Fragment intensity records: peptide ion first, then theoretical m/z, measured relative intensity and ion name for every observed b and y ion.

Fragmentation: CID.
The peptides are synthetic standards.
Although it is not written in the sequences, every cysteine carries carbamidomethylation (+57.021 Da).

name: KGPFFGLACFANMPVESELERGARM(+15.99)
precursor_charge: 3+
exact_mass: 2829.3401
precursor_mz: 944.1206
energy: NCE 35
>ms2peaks
303.661 -> I=21 (y5 2+)
424.724 -> I=21 (y7 2+)
430.245 -> I=42 (b4)
450.213 -> I=64 (y4)
532.761 -> I=106 (y9 2+)
563.281 -> I=21 (b10 2+)
577.313 -> I=128 (b5)
598.800 -> I=21 (b11 2+)
606.314 -> I=42 (y5)
634.335 -> I=42 (b6)
655.821 -> I=21 (b12 2+)
695.343 -> I=106 (y12 2+)
721.341 -> I=64 (b13 2+)
747.419 -> I=106 (b7)
760.863 -> I=106 (y13 2+)
817.885 -> I=64 (y14 2+)
818.456 -> I=170 (b8)
819.402 -> I=64 (b15 2+)
848.441 -> I=42 (y7)
853.403 -> I=149 (y15 2+)
883.923 -> I=106 (b16 2+)
926.938 -> I=361 (y16 2+)
927.439 -> I=149 (b17 2+)
977.483 -> I=21 (y8)
978.487 -> I=42 (b9)
1006.953 -> I=489 (y17 2+)
1042.472 -> I=701 (y18 2+)
1048.503 -> I=21 (b19 2+)
1064.515 -> I=42 (y9)
1099.014 -> I=255 (y19 2+)
1113.024 -> I=21 (b20 2+)
1125.555 -> I=42 (b10)
1127.524 -> I=999 (y20 2+)
1191.074 -> I=42 (b21 2+)
1193.558 -> I=21 (y10)
1196.592 -> I=64 (b11)
1201.058 -> I=489 (y21 2+)
1255.104 -> I=42 (b23 2+)
1274.593 -> I=128 (y22 2+)
1292.626 -> I=85 (y11)
1310.635 -> I=64 (b12)
1323.119 -> I=106 (y23 2+)
1351.630 -> I=276 (y24 2+)
1441.676 -> I=64 (b13)
1766.839 -> I=21 (b16)
//

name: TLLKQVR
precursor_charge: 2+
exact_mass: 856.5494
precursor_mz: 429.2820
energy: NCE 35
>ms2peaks
175.119 -> I=40 (y1)
215.139 -> I=370 (b2)
265.674 -> I=30 (y4 2+)
274.187 -> I=70 (y2)
322.216 -> I=629 (y5 2+)
328.223 -> I=60 (b3)
378.758 -> I=130 (y6 2+)
402.246 -> I=390 (y3)
530.341 -> I=569 (y4)
584.377 -> I=30 (b5)
643.425 -> I=999 (y5)
683.445 -> I=40 (b6)
//

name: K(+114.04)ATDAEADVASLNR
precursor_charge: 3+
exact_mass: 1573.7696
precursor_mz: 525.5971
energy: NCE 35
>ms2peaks
175.119 -> I=10 (y1)
280.661 -> I=20 (y5 2+)
289.162 -> I=140 (y2)
314.182 -> I=20 (b2)
330.195 -> I=50 (y6 2+)
365.672 -> I=40 (b6 2+)
387.709 -> I=40 (y7 2+)
401.190 -> I=80 (b7 2+)
402.246 -> I=260 (y3)
415.230 -> I=40 (b3)
423.227 -> I=50 (y8 2+)
458.704 -> I=390 (b8 2+)
487.749 -> I=50 (y9 2+)
489.278 -> I=599 (y4)
508.238 -> I=999 (b9 2+)
530.257 -> I=30 (b4)
543.757 -> I=849 (b10 2+)
560.315 -> I=909 (y5)
587.273 -> I=390 (b11 2+)
601.294 -> I=60 (b5)
631.305 -> I=10 (y12 2+)
643.815 -> I=190 (b12 2+)
659.383 -> I=80 (y6)
666.823 -> I=10 (y13 2+)
700.836 -> I=40 (b13 2+)
730.337 -> I=160 (b6)
774.410 -> I=70 (y7)
801.374 -> I=60 (b7)
845.448 -> I=10 (y8)
916.401 -> I=240 (b8)
1015.469 -> I=10 (b9)
//

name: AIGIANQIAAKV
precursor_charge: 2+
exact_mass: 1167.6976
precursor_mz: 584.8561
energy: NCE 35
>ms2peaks
185.128 -> I=80 (b2)
242.150 -> I=100 (b3)
246.181 -> I=290 (y2)
315.203 -> I=20 (y6 2+)
317.218 -> I=160 (y3)
355.234 -> I=170 (b4)
372.224 -> I=20 (y7 2+)
388.255 -> I=270 (y4)
407.743 -> I=20 (y8 2+)
426.271 -> I=160 (b5)
464.285 -> I=70 (y9 2+)
492.795 -> I=200 (y10 2+)
501.340 -> I=130 (y5)
526.317 -> I=959 (b11 2+)
540.314 -> I=500 (b6)
549.338 -> I=220 (y11 2+)
629.398 -> I=50 (y6)
668.373 -> I=90 (b7)
743.441 -> I=310 (y7)
781.457 -> I=210 (b8)
814.478 -> I=749 (y8)
852.494 -> I=280 (b9)
923.531 -> I=999 (b10)
927.562 -> I=50 (y9)
984.584 -> I=470 (y10)
1051.626 -> I=80 (b11)
//

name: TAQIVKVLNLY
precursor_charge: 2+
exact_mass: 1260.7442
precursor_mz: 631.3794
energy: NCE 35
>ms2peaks
182.081 -> I=112 (y1)
295.165 -> I=235 (y2)
301.151 -> I=92 (b3)
409.208 -> I=398 (y3)
414.235 -> I=163 (b4)
484.300 -> I=245 (b9 2+)
513.303 -> I=306 (b5)
522.292 -> I=92 (y4)
540.842 -> I=999 (b10 2+)
545.337 -> I=408 (y9 2+)
621.361 -> I=153 (y5)
641.398 -> I=10 (b6)
740.466 -> I=133 (b7)
749.456 -> I=265 (y6)
848.524 -> I=336 (y7)
853.551 -> I=907 (b8)
961.608 -> I=194 (y8)
967.594 -> I=408 (b9)
1080.678 -> I=367 (b10)
1089.667 -> I=31 (y9)
//